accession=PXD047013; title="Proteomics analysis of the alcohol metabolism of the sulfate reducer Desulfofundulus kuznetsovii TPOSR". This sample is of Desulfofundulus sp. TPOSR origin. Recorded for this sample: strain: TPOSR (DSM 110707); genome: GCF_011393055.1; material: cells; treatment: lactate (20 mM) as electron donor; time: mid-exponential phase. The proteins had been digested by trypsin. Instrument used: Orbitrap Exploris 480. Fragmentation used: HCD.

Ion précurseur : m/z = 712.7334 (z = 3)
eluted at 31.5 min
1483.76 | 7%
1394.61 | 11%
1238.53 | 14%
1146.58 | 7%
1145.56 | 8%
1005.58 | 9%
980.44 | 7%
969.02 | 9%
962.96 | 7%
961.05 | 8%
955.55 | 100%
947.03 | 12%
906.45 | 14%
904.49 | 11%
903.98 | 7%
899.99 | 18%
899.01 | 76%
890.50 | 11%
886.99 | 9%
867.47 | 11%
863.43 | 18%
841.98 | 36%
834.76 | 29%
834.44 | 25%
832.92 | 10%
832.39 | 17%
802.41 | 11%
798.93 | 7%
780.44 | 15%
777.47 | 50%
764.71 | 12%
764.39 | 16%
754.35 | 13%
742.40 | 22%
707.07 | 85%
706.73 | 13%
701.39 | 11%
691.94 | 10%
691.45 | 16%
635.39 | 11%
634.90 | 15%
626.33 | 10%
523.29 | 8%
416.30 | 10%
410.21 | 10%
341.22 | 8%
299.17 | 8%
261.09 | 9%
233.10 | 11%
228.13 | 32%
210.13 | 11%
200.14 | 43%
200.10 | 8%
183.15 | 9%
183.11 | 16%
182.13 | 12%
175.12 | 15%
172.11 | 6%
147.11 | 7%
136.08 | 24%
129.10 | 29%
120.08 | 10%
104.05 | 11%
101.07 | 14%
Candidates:
* QAVQLLPLKDYSGATVAYAK [90%]
Mods: none; Precursor error: +7.3 ppm; Share of listed intensity explained: 23%; Source protein: Methyl-accepting chemotaxis protein (SAMN02745219_00141, A0A1M6AH07); Observed mass: 2135.178 Da; Stretches of unproven order: Q1-A2, Q4-L5, P7-K9, D10-Y11, G13-A19
Marked peaks: 101.07 (a1), 129.10 (y1-H2O), 136.08 (Imm-Y), 147.11 (y1), 172.11 (a2), 200.10 (b2), 200.14 (y2-H2O), 299.17 (b3), 410.21 (b4-NH3), 523.29 (b5-NH3), 635.39 (b6-H2O), 706.73 (prec-H2O+++), 742.40 (y14++), 780.44 (y8), 798.93 (y15++), 867.47 (y9), 1145.56 (y11), 1483.76 (y14)